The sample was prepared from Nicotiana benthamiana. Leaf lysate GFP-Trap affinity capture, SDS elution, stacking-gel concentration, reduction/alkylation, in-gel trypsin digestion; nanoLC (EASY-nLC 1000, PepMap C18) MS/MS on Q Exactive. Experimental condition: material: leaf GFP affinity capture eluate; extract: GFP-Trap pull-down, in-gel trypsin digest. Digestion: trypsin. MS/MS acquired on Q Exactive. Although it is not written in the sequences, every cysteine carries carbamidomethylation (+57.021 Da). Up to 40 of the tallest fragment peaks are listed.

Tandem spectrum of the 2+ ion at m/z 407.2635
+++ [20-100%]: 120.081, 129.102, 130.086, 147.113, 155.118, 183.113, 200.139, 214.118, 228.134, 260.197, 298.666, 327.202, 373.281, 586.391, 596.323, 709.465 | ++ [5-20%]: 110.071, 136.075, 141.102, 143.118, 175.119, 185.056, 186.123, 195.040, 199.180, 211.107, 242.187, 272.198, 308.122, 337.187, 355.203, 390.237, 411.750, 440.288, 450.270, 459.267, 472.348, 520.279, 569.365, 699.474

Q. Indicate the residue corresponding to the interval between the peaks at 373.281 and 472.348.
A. Gap: 99.067 | Match: valine (V) | Residue mass: 99.068

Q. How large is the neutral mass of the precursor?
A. 812.512 Da, obtained as 2 × (m/z − 1.00728).

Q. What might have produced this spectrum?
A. NLNVLLK - 0.99

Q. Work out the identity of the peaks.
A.
y1 +K	147.113
y2 +L	260.197
y3 +L	373.281
y4 +V	472.348
y5 +N	586.391
y6 +L	699.474
b2 +NL	228.134
y1-H2O	129.102
y1-NH3	130.086
y2-H2O	242.187
y5-NH3	569.365
b2-NH3	211.107
a2	200.139
int. NV-CO	186.123
int. NV	214.118
int. LNV	327.202
int. LNVL	440.288

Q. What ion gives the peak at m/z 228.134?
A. The signal at m/z 228.134 corresponds to b2, namely the first 2 residues (NL), charge 1+.

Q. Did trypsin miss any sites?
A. No missed sites.